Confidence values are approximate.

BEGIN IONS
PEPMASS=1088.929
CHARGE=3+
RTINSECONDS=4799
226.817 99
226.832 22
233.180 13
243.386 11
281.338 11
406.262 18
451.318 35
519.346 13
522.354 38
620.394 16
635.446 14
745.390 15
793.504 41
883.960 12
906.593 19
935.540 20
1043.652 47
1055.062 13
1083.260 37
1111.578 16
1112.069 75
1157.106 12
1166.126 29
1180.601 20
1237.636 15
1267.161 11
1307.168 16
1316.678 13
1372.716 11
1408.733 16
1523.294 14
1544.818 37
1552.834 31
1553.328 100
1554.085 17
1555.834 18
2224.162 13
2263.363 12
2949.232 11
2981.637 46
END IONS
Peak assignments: 1043.652 -> y7, 793.504 -> y5, 522.354 -> y2, 1083.260 -> parent-NH3+++, 451.318 -> y1, 935.540 -> b6, 906.593 -> y6, 406.262 -> b1, 620.394 -> b3, 1307.168 -> b22-NH3++, 1111.578 -> b18++, 635.446 -> y3, 519.346 -> b2, 1157.106 -> y19-NH3++
Leading candidate: (+304.21)-TLTISDNGVGMTRDEVIDHLGTIAK(+304.21)
Confidence in the match: 90%
Mods: a TMTpro tag on the N-terminus and a TMTpro tag on K25 | Chemical formula: C128[13C]14H240N34[15N]4O46S | Theoretical neutral mass: 3263.7681 Da | Intensity explained: 33% | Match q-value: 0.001 | Neutral mass: 3263.765 Da | Order not shown by the fragments: I4-D6, N7-D18, G21-T22

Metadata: Protein digestion was performed with trypsin. These spectra were measured on Orbitrap Fusion Lumos.